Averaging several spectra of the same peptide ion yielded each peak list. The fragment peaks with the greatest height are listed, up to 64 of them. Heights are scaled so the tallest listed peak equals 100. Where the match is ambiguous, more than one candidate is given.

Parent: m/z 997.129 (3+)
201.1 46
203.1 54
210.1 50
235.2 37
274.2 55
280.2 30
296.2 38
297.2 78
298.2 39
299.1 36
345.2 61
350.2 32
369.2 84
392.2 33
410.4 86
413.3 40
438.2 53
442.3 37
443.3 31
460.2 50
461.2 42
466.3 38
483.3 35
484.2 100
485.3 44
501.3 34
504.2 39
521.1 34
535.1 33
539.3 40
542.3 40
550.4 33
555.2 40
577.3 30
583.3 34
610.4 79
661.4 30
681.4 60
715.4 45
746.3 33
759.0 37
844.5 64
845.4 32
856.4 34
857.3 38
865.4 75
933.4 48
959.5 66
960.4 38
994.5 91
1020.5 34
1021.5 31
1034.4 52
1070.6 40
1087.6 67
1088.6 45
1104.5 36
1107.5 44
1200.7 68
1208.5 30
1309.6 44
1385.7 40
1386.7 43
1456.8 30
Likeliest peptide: MAAPVGDDVYGDDPTVN[+0.9840]ALQDYAAEL[+6.0201]SGK
Confidence: 90%
Other candidates: none in contention
Molecular formula: C122[13C]6H195N31O49S
Calculated monoisotopic mass: 2988.3642 Da
Intensity explained: 28%
Bonds covered: 12 of 28
From protein: Low specificity L-threonine aldolase (ltaE, P75823)
Position in protein: 21-49
Species: Escherichia coli
Explained peaks: 410.4 -> y4; 539.3 -> y5; 610.4 -> y6; 681.4 -> y7; 844.5 -> y8; 959.5 -> y9; 1087.6 -> y10; 1200.7 -> y11; 1386.7 -> y13; 203.1 -> b2; 274.2 -> b3; 856.4 -> b9; 845.4 -> y8 M+1; 960.4 -> y9 M+1; 1088.6 -> y10 M+1

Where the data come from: The sample analysed here came from Escherichia coli. For these spectra the fragmentation method was HCD. Fragment masses are of low resolution, good to about 0.5 m/z.